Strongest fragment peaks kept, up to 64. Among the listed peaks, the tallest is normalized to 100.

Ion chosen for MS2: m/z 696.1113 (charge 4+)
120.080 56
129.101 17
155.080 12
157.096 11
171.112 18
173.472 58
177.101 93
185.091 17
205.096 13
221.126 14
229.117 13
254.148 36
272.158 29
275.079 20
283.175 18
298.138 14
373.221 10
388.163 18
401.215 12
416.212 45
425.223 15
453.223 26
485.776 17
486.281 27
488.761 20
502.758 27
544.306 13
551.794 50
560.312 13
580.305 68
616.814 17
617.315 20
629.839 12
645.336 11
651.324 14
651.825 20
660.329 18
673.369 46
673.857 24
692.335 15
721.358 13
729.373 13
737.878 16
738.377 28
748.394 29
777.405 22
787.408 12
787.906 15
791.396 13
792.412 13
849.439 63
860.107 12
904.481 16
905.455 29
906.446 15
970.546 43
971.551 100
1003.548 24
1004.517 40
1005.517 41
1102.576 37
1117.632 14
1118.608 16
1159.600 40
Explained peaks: {"416.212": "y4", "544.306": "y5 +K", "748.394": "y7 +GF", "849.439": "y8 +T", "425.223": "y8 2+", "1005.517": "y10 +GV", "1102.576": "y11 +P", "551.794": "y11 2+", "1159.600": "y12 +G", "580.305": "y12 2+", "629.839": "y13 2+ +V", "737.878": "y15 2+ +ES", "787.408": "y16 2+ +V", "205.096": "b2 +GF", "129.101": "y1-H2O", "673.369": "y6-H2O", "777.405": "b8-H2O", "906.446": "b9-H2O", "645.336": "b14-H2O 2+", "177.101": "a2", "155.080": "internal-GP", "157.096": "internal-GV", "171.112": "internal-LG", "185.091": "internal-PS", "229.117": "internal-VE", "254.148": "internal-VGP", "283.175": "internal-KPG", "373.221": "internal-FKP", "120.080": "imm. F", "738.377": "y15 2+ isotope", "787.906": "y16 2+ isotope"}
Assignment: GFPSVLGHEGAGVVESVGPGVTGFKPGDK (prob. 0.90)
Formula: C125H193N33O39; Calculated monoisotopic mass: 2780.4133 Da; Share of listed intensity explained: 54%; Bonds covered: 11 of 28; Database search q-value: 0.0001; Taxon: Labeo rohita; Measured neutral mass: 2780.416 Da; Order not shown by the fragments: G1-F2, P3-V13, E15-S16, G20-V21, G23-F24, P26-K29

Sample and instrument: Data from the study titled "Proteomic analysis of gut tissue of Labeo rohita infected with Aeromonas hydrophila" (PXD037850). Organism: Labeo rohita. Sample details: material: intestine tissue; treatment: vehicle (PBS injection); time: 48 hours post infection. Protein cleavage by trypsin. Fragmentation was carried out by HCD, with Orbitrap Fusion as the instrument.